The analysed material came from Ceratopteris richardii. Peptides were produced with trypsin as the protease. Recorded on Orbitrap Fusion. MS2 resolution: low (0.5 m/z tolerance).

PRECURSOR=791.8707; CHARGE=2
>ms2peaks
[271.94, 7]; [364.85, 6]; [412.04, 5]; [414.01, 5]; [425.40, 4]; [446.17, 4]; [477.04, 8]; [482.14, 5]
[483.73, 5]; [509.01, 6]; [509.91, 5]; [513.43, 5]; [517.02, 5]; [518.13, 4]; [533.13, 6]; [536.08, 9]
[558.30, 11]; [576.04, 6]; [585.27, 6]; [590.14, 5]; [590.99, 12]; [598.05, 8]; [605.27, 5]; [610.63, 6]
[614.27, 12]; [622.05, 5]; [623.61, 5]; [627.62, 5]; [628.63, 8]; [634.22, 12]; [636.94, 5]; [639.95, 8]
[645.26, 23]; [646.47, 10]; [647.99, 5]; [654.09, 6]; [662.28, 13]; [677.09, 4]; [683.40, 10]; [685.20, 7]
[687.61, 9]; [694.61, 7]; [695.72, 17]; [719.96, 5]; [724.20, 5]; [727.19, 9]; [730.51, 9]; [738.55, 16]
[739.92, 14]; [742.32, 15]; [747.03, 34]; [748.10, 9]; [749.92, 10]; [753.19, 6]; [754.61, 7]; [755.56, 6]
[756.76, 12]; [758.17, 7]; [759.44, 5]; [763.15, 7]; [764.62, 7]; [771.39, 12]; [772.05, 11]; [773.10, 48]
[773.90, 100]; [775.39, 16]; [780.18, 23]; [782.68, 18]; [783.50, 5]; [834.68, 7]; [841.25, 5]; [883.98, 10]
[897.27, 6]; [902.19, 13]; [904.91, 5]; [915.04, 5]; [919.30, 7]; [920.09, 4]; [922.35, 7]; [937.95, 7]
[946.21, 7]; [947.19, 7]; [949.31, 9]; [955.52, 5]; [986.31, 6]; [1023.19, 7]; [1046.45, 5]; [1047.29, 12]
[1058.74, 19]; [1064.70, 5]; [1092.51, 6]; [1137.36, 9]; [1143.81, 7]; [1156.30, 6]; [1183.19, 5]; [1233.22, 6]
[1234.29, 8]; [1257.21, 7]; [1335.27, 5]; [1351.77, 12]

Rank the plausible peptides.
1. FSDEGTTSISGTQPR, 0.99

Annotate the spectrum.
[(645.26, "y6"), (782.68, "prec-18^2+"), (1047.29, "y10"), (558.30, "y5"), (536.08, "b5")]

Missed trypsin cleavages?
It has none.